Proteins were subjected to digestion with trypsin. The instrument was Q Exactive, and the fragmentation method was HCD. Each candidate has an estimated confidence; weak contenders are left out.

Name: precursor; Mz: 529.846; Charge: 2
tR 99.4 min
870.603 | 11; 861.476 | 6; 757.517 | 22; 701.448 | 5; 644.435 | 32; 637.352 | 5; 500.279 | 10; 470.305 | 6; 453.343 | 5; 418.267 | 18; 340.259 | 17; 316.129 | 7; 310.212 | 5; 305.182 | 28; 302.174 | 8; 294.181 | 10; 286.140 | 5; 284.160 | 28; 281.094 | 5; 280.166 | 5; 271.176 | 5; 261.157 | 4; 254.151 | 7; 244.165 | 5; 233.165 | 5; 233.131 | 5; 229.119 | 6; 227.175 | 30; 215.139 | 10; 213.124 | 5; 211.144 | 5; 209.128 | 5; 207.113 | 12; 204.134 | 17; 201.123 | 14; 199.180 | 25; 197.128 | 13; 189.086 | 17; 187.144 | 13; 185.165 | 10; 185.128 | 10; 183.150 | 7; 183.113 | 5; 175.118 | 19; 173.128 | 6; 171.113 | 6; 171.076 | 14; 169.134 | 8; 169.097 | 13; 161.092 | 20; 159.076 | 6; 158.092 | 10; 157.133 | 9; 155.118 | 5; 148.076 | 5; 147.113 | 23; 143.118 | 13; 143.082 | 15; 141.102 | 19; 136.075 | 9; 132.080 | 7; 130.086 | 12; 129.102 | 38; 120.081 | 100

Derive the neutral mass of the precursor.
1057.677 Da, which is the difference m/z − 1.00728 multiplied by 2.

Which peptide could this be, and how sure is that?
STLLLLLTGK (0.99)

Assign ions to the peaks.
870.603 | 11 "y8"; 861.476 | 6 "?"; 757.517 | 22 "y7"; 701.448 | 5 "?"; 644.435 | 32 "y6"; 637.352 | 5 "?"; 500.279 | 10 "?"; 470.305 | 6 "?"; 453.343 | 5 "internal LLLL"; 418.267 | 18 "y4"; 340.259 | 17 "internal LLL"; 316.129 | 7 "?"; 310.212 | 5 "?"; 305.182 | 28 "y3"; 302.174 | 8 "b3"; 294.181 | 10 "?"; 286.140 | 5 "?"; 284.160 | 28 "b3-18"; 281.094 | 5 "?"; 280.166 | 5 "?"; 271.176 | 5 "?"; 261.157 | 4 "?"; 254.151 | 7 "?"; 244.165 | 5 "?"; 233.165 | 5 "?"; 233.131 | 5 "?"; 229.119 | 6 "?"; 227.175 | 30 "?"; 215.139 | 10 "?"; 213.124 | 5 "?"; 211.144 | 5 "?"; 209.128 | 5 "?"; 207.113 | 12 "?"; 204.134 | 17 "y2"; 201.123 | 14 "?"; 199.180 | 25 "?"; 197.128 | 13 "?"; 189.086 | 17 "b2"; 187.144 | 13 "?"; 185.165 | 10 "?"; 185.128 | 10 "?"; 183.150 | 7 "?"; 183.113 | 5 "?"; 175.118 | 19 "?"; 173.128 | 6 "?"; 171.113 | 6 "?"; 171.076 | 14 "b2-18"; 169.134 | 8 "?"; 169.097 | 13 "?"; 161.092 | 20 "a2"; 159.076 | 6 "?"; 158.092 | 10 "?"; 157.133 | 9 "?"; 155.118 | 5 "?"; 148.076 | 5 "?"; 147.113 | 23 "y1"; 143.118 | 13 "?"; 143.082 | 15 "?"; 141.102 | 19 "?"; 136.075 | 9 "?"; 132.080 | 7 "?"; 130.086 | 12 "y1-17"; 129.102 | 38 "y1-18"; 120.081 | 100 "?"